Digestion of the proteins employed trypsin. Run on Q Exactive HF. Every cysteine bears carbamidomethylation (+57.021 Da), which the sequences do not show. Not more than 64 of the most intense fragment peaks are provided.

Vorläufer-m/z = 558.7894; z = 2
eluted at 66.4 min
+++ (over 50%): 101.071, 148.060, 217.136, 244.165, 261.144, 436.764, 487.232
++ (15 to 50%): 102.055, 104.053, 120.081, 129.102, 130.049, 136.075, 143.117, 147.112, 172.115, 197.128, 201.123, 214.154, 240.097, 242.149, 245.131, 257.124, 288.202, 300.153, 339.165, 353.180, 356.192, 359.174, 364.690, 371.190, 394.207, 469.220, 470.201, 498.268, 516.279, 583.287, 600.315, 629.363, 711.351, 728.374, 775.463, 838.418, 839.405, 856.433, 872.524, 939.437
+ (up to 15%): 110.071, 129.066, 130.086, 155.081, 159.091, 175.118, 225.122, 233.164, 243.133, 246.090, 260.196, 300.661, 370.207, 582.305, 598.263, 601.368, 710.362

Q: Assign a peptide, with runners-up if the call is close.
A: QLNMLQQLE - 0.99

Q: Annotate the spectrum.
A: 101.07 (a1+) | 102.06 (imm(E)) | 104.05 (imm(M)) | 130.05 (y1-H2O+) | 148.06 (y1+) | 214.15 (a2+) | 217.14 (internal ML-CO) | 225.12 (b2-NH3+) | 242.15 (b2+) | 243.13 (y2-H2O+) | 245.13 (internal ML) | 246.09 (internal NM) | 257.12 (internal QQ) | 261.14 (y2+) | 339.17 (b3-NH3+) | 356.19 (b3+) | 359.17 (internal LNM) | 370.21 (internal LQQ) | 371.19 (y3-H2O+) | 469.22 (b4-H2O+) | 470.20 (b4-NH3+) | 487.23 (b4+) | 582.31 (b5-H2O+) | 583.29 (b5-NH3+) | 600.32 (b5+) | 710.36 (b6-H2O+) | 711.35 (b6-NH3+) | 728.37 (b6+) | 838.42 (b7-H2O+) | 839.41 (b7-NH3+) | 856.43 (b7+)

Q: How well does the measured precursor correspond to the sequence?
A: m/z (calc) = 558.7895; error = -0.2 ppm.

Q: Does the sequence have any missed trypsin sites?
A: Count: 0.